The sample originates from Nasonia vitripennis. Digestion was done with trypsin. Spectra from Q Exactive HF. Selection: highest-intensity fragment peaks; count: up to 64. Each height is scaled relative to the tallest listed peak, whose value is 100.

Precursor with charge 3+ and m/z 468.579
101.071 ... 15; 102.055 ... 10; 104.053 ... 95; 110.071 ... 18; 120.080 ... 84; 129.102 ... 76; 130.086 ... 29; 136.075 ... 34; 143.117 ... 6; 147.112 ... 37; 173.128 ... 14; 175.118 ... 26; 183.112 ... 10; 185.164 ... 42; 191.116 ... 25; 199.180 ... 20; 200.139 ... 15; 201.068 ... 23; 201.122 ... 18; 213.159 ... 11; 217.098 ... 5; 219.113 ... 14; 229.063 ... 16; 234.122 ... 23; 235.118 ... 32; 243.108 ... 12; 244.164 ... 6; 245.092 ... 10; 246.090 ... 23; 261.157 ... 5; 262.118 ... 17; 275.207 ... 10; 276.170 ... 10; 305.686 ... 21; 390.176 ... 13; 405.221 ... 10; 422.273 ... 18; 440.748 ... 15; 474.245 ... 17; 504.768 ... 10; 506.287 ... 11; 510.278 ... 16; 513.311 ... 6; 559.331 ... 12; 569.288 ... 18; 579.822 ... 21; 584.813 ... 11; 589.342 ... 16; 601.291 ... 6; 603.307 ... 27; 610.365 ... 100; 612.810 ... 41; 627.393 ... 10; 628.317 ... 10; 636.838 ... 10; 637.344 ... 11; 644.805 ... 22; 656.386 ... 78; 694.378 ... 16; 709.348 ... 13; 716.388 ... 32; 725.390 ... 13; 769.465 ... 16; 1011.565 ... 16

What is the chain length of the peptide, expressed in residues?
Number of residues: 11.

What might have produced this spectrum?
MNFNQLPHFKK
Certainty: 0.99

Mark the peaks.
101.07: Imm-Q | 104.05: Imm-M | 110.07: Imm-H | 120.08: Imm-F | 129.10: y1-H2O | 130.09: y1-NH3 | 147.11: y1 | 229.06: b2-NH3 | 246.09: b2 | 275.21: y2 | 390.18: int. FNQ | 422.27: y3 | 440.75: y7-NH3²⁺ | 506.29: y8²⁺ | 510.28: int. PHFK | 559.33: y4 | 579.82: y9²⁺ | 636.84: y10²⁺ | 637.34: y10²⁺ isotope | 656.39: y5 | 769.47: y6 | 1011.57: y8

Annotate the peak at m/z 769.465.
m/z 769.465 = y6; the last 6 residues (LPHFKK), charge 1+.

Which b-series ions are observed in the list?
b2.